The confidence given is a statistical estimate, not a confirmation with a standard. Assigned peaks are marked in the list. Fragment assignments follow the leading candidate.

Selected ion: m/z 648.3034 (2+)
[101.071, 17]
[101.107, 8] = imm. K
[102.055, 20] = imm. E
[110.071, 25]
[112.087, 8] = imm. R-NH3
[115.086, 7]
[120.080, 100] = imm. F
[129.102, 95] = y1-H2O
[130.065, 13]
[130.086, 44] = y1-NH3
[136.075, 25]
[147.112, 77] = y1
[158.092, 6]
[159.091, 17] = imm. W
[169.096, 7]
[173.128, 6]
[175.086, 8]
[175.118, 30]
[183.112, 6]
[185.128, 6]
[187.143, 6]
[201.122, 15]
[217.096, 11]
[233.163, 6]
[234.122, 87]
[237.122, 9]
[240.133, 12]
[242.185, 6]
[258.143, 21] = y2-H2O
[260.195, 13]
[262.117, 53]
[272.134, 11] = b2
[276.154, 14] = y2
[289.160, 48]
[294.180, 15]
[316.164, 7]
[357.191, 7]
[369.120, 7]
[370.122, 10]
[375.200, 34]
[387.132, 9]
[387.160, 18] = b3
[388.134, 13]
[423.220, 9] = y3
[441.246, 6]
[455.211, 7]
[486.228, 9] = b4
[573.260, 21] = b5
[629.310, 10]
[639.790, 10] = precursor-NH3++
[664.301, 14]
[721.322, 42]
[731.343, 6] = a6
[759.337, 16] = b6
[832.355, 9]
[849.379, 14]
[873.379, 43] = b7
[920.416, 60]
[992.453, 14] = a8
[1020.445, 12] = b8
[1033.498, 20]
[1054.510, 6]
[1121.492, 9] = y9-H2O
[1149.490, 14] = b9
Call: RDDVSWNFEK [99%]
Mods: none
Calculated monoisotopic mass: 1294.5942 Da
Error: -1.5 ppm
Share of listed intensity explained: 45%
Measured neutral mass: 1294.592 Da

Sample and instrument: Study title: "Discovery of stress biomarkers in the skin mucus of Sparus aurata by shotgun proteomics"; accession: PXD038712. Taxonomy: Sparus aurata. Experimental condition: material: skin mucus; treatment: hypoxia. enzyme=trypsin. Spectra from Q Exactive.